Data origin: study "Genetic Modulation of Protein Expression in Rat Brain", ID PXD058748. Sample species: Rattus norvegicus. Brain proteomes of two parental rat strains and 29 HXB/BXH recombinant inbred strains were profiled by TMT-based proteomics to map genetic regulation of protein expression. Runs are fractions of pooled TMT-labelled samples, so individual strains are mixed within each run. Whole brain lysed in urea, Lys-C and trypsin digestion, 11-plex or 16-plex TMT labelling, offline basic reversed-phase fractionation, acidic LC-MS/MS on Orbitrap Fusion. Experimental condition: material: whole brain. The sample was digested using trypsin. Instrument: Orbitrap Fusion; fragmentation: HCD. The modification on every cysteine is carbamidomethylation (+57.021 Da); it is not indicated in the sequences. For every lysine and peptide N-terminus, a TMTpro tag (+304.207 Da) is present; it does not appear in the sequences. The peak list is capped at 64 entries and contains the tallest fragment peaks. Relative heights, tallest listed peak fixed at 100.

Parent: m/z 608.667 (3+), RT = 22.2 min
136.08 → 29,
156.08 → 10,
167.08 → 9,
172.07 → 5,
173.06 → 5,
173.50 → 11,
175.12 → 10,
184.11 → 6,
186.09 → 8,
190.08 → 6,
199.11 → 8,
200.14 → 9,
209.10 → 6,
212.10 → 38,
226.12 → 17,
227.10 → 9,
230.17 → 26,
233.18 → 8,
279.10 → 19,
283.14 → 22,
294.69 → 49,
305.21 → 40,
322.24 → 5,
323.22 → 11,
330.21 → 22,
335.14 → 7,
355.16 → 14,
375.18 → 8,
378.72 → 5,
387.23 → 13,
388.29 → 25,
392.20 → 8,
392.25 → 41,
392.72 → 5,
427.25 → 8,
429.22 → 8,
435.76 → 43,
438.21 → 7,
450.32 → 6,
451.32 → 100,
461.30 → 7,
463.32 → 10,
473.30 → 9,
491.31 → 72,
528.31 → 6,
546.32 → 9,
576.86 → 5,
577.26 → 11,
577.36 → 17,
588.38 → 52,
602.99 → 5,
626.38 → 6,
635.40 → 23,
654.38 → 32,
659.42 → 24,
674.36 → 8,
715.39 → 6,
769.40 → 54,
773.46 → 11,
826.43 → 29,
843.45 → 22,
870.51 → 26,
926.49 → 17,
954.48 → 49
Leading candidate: SVYDGQPNAHK
Confidence: near certain, 99%
Modifications: only the fixed ones | Matched intensity: 73% | Cleavages seen: 10 of 10 | Protein's organism: Rattus norvegicus | Precursor neutral mass: 1822.979 Da
Matched peaks: 451.32 -> y1; 588.38 -> y2; 294.69 -> y2++; 659.42 -> y3; 330.21 -> y3++; 773.46 -> y4; 387.23 -> y4++; 870.51 -> y5; 435.76 -> y5++; 392.25 -> b1; 491.31 -> b2; 654.38 -> b3; 769.40 -> b4; 826.43 -> b5; 954.48 -> b6; 378.72 -> y4-NH3++; 427.25 -> y5-NH3++; 473.30 -> b2-H2O; 463.32 -> a2; 626.38 -> a3; 926.49 -> a6; 602.99 -> precursor-NH3+++; 173.06 -> int DG; 184.11 -> int PN-CO; 186.09 -> int GQ; 209.10 -> int AH; 212.10 -> int PN; 226.12 -> int QP; 279.10 -> int YD; 283.14 -> int GQP; 136.08 -> immonium Y; 305.21 -> tag ion